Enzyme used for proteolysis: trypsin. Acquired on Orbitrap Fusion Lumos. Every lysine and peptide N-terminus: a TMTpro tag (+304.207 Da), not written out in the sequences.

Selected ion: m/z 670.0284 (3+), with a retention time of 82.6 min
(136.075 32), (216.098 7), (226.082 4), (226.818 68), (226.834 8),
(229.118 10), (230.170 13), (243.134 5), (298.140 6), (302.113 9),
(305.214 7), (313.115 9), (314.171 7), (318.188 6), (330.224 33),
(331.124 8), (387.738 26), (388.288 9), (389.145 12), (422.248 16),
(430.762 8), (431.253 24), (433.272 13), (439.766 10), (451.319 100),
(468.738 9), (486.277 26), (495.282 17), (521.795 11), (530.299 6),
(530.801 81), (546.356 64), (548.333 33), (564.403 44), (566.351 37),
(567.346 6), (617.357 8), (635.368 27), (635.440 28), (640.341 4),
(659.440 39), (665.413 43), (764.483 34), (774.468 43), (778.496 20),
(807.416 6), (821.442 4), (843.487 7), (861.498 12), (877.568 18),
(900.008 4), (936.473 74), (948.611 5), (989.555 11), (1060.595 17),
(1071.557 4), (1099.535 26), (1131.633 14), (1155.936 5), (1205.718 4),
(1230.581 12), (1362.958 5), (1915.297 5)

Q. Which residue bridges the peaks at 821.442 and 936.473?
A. The gap equals 115.031 and corresponds to aspartate (D), which has a residue mass of 115.027.

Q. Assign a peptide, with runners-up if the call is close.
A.
1. SGVSWDYMIVDK - very high, 99%

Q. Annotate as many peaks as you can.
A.
imm(Y)	136.075
cleaved tag	305.214
int SWD	389.145
b2-H2O+	431.253
y1+	451.319
b3+	548.333
y2+	566.351
b4-H2O+	617.357
b4+	635.368
y3+	665.413
y4+	778.496
b5+	821.442
b6+	936.473
b7+	1099.535
b8+	1230.581
Looks chimeric with: GALIDSQAAIEALK (3+, m/z 670.07): b2+ 433.272, b3+ 546.356, y2+ 564.403, y3+ 635.440, b4+ 659.440, y4+ 764.483, b5+ 774.468, b6+ 861.498, y5+ 877.568, b7+ 989.555, b8+ 1060.595, b9+ 1131.633